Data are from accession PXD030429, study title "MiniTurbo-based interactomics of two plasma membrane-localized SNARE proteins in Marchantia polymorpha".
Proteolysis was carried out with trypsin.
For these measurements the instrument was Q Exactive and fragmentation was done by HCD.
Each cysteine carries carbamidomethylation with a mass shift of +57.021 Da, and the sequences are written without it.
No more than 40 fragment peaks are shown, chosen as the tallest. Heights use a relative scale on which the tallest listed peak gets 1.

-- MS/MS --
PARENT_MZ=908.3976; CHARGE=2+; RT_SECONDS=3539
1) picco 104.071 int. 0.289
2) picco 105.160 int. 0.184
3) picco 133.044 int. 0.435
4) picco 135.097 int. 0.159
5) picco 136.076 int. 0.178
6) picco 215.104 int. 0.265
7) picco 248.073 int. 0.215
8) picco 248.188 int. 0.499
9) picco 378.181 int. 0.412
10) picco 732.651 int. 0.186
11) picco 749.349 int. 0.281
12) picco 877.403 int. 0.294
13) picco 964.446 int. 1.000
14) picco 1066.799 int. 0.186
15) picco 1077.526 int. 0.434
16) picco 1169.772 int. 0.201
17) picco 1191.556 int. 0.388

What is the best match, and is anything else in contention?
1. VDCSYNLSQEELCAK (0.99)

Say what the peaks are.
{"378.18": "y3+", "749.35": "y6+", "877.40": "y7+", "964.45": "y8+", "1077.53": "y9+", "1191.56": "y10+", "215.10": "b2+", "133.04": "imm(C(cam))", "136.08": "imm(Y)"}

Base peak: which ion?
The peak at m/z 964.446 comes from y8+, that is, the last 8 residues (SQEELCAK), charge 1+.

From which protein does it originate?
D-3-phosphoglycerate dehydrogenase (AXG93_1333s1150, A0A176WQX5), residues 112 to 126.

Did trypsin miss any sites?
Count: 0.

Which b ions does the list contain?
b2.